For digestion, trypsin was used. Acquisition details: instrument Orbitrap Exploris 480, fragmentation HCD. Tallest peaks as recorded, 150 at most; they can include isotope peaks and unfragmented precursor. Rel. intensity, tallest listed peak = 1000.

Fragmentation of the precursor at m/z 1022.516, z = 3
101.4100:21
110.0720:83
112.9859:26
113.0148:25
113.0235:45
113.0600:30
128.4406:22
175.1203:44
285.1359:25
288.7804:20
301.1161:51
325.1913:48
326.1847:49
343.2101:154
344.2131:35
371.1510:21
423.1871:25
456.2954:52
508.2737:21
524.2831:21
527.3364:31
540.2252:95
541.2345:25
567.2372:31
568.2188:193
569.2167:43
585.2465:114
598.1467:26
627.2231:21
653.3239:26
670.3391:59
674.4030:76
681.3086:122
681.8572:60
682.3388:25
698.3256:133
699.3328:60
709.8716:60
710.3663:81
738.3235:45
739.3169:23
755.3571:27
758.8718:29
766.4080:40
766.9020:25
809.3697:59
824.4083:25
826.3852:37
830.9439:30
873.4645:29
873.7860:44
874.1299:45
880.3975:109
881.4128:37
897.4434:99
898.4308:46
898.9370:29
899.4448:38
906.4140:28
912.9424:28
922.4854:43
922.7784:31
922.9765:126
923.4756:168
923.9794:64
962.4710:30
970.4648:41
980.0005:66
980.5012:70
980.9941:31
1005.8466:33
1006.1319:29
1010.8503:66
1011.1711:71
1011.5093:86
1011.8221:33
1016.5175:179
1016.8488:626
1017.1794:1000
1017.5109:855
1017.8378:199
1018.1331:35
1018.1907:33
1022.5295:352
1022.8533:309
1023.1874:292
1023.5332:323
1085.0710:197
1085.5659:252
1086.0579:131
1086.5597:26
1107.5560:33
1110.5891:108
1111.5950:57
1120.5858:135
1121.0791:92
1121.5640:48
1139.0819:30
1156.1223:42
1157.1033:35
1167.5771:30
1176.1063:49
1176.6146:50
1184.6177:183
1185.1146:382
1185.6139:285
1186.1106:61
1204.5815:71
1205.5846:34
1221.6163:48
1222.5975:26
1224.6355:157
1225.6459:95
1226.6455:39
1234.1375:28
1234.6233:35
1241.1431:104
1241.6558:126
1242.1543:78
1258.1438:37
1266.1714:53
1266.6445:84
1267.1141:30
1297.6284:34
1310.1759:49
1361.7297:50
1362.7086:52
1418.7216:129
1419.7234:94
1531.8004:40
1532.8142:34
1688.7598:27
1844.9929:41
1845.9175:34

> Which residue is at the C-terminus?
It is arginine (R).

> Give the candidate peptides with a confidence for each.
  QGDFHIGAAPINPSELGHNSSYVFALPAR 99%

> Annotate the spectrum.
y1 = 175.1203, y3 = 343.2101, y4 = 456.2954, y5 = 527.3364, y6 = 674.4030, y10 = 1110.5891, y11 = 1224.6355, y12 = 1361.7297, y13 = 1418.7216, y13(2+) = 709.8716, y14 = 1531.8004, y14(2+) = 766.4080, y15(2+) = 830.9439, y17(2+) = 922.9765, y18(2+) = 980.0005, y20(2+) = 1085.0710, y21(2+) = 1120.5858, y22(2+) = 1156.1223, y23(2+) = 1184.6177, y24(2+) = 1241.1431, y26(3+) = 922.4854, b3 = 301.1161, b5 = 585.2465, b6 = 698.3256, b7 = 755.3571, b8 = 826.3852, b9 = 897.4434, b11 = 1107.5560, b12 = 1221.6163, b16(2+) = 824.4083, y3-NH3 = 326.1847, y23-NH3(2+) = 1176.1063, b5-H2O = 567.2372, b5-NH3 = 568.2188, b6-NH3 = 681.3086, b7-NH3 = 738.3235, b8-NH3 = 809.3697, b9-NH3 = 880.3975, b12-NH3 = 1204.5815, b15-H2O(2+) = 758.8718, b18-NH3(2+) = 912.9424, a6 = 670.3391, parent-H2O(3+) = 1016.5175, parent-NH3(3+) = 1016.8488, int. FH = 285.1359, int. PIN = 325.1913, imm. H = 110.0720, y3+i = 344.2131, b5-NH3+i = 569.2167, b6+i = 699.3328, y17(2+)+i = 923.4756, y17(2+)+2i = 923.9794, y18(2+)+i = 980.5012, y18(2+)+2i = 980.9941, parent-NH3(3+)+i = 1017.1794, parent-NH3(3+)+2i = 1017.5109, parent-NH3(3+)+3i = 1017.8378, y20(2+)+i = 1085.5659, y10+i = 1111.5950, y21(2+)+i = 1121.0791, y23-NH3(2+)+i = 1176.6146, y23(2+)+i = 1185.1146, y23(2+)+2i = 1185.6139, y23(2+)+3i = 1186.1106, b12-NH3+i = 1205.5846, y11+i = 1225.6459, y11+2i = 1226.6455, y13+i = 1419.7234, y14+i = 1532.8142